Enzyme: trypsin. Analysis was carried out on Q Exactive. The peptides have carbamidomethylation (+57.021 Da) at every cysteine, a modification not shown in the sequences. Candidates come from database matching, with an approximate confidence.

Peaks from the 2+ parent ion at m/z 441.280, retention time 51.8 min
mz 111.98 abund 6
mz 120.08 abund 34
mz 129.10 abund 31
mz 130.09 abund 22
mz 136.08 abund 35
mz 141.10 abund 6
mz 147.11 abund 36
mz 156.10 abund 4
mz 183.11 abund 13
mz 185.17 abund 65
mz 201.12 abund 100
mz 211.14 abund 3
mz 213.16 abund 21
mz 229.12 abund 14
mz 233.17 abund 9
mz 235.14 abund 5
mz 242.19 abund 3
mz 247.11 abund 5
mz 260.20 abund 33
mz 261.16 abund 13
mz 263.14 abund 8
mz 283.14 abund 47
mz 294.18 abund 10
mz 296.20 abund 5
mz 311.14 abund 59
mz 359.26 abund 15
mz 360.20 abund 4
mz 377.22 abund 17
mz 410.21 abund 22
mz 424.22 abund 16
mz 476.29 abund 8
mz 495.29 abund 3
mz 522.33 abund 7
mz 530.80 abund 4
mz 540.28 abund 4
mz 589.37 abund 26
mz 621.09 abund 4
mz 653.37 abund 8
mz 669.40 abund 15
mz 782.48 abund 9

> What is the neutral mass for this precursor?
880.545 Da, calculated as (m/z − 1.00728) × 2.

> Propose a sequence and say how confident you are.
VLFYVLK - 99%

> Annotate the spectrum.
120.08: immonium F, 129.10: y1-H2O, 130.09: y1-NH3, 136.08: immonium Y, 147.11: y1, 185.17: a2, 213.16: b2, 242.19: y2-H2O, 260.20: y2, 359.26: y3, 410.21: int. FYV, 424.22: int. LFY, 522.33: y4, 669.40: y5, 782.48: y6

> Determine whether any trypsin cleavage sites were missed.
None were missed.

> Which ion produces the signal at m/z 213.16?
It is b2 at m/z 213.16: the first 2 residues (VL), charge 1+.

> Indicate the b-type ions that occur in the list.
b2.